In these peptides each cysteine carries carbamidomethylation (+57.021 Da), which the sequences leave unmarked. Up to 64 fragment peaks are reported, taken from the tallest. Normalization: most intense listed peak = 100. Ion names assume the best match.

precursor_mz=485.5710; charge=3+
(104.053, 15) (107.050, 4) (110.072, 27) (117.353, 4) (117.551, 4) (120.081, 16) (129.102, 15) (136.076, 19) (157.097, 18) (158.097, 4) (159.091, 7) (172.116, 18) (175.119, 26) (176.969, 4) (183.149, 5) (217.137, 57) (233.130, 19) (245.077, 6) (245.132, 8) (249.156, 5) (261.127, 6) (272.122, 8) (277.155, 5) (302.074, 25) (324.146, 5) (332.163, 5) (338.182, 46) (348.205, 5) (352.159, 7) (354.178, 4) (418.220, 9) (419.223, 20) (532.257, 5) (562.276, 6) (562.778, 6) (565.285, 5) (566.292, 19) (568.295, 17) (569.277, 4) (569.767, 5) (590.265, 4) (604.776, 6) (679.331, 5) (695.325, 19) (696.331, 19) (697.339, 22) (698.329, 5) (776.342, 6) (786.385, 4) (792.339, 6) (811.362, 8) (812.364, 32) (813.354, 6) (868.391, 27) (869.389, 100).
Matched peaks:
104.053  imm(M)
110.072  imm(H)
136.076  imm(Y)
159.091  imm(W)
175.119  y1
233.130  a2
261.127  b2
332.163  b3
338.182  y2
348.205  internal PLH
562.276  y8++
562.778  y8++ 13C
590.265  y4
776.342  y5
Sequence: M[+15.9949]LAPLHWHDYR
How sure: 0.99
Modifications: oxidation on M1
Mass error: -0.9 ppm
Share of listed intensity explained: 26%
Observed mass: 1453.691 Da

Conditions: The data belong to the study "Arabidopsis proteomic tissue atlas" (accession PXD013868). Organism(s): Arabidopsis thaliana. Recorded for this sample: strain: Columbia-0; genotype: wild type. Digestion was done with trypsin. Precursors were fragmented using HCD; instrument: Q Exactive HF.